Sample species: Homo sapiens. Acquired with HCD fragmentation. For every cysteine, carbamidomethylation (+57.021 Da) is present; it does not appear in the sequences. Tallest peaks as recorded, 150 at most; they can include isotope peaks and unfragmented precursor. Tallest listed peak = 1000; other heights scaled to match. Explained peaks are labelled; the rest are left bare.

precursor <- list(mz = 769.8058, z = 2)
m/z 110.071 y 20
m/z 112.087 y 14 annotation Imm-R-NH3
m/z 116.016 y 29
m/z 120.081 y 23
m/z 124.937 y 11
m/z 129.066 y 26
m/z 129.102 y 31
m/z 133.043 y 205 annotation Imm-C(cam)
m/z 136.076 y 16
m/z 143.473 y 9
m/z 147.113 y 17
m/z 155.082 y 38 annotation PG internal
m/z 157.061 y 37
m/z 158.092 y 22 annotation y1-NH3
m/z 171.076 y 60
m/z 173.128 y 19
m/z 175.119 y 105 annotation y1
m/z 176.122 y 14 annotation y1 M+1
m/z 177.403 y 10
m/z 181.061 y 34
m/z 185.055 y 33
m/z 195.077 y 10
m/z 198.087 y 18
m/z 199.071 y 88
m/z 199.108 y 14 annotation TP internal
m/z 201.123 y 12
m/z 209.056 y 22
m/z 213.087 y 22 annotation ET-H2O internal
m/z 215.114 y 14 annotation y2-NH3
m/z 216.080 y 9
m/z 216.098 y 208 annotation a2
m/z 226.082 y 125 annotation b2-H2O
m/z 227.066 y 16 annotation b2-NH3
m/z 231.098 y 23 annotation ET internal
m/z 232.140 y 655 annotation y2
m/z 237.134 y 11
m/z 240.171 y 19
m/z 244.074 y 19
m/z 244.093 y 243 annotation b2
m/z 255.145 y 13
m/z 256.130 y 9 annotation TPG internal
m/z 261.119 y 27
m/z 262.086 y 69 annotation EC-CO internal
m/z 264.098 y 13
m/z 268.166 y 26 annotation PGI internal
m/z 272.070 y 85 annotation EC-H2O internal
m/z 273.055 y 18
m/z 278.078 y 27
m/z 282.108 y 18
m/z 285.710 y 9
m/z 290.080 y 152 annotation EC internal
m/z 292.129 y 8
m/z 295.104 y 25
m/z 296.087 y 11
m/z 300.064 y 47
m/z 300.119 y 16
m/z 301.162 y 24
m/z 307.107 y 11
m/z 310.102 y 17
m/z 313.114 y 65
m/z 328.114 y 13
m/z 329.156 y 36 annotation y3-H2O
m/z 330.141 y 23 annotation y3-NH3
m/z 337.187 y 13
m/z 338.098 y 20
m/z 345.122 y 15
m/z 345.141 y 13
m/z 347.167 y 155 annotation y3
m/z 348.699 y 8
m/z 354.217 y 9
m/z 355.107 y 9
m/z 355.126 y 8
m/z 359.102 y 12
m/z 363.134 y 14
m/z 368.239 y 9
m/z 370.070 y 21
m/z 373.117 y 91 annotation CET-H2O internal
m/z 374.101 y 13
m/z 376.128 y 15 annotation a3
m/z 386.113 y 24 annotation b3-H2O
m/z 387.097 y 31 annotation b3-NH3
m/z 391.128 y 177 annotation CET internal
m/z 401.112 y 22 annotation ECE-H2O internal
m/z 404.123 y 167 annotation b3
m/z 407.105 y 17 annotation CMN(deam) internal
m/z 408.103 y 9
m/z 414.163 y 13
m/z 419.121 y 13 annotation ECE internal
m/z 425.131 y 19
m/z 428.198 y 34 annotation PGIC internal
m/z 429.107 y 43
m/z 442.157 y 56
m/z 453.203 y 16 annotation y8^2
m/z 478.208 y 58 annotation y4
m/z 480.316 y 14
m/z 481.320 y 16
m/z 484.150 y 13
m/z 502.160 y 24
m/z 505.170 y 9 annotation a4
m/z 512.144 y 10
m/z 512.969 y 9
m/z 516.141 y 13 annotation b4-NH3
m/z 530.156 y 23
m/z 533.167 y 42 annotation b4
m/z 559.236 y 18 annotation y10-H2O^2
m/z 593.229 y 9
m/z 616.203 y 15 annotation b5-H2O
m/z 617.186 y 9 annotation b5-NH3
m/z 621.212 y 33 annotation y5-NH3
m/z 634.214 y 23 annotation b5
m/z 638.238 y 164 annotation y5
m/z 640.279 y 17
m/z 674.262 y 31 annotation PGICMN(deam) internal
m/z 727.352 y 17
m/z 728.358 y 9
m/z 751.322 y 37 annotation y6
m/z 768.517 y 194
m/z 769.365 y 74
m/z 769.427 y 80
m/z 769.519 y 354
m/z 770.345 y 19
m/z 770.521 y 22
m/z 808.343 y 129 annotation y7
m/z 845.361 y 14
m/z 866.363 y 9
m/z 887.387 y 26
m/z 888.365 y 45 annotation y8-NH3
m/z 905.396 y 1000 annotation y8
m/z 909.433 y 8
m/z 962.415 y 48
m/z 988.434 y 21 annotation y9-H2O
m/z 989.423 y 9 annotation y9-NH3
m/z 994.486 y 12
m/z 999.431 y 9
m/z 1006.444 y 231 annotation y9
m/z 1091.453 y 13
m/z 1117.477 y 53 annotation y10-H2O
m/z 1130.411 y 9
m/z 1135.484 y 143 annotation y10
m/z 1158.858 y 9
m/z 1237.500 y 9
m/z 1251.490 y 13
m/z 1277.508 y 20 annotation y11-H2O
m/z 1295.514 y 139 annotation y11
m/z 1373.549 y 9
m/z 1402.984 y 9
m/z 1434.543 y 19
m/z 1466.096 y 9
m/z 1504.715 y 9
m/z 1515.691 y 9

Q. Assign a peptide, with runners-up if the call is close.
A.
1. NECETPGICMN(deam)GR, probability 99%

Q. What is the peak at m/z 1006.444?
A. Assignment for m/z 1006.444: y9, i.e. the last 9 residues (TPGICMNGR), charge 1+.

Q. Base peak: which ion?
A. At m/z 905.396 the ion is y8, which denotes the last 8 residues (PGICMNGR), charge 1+.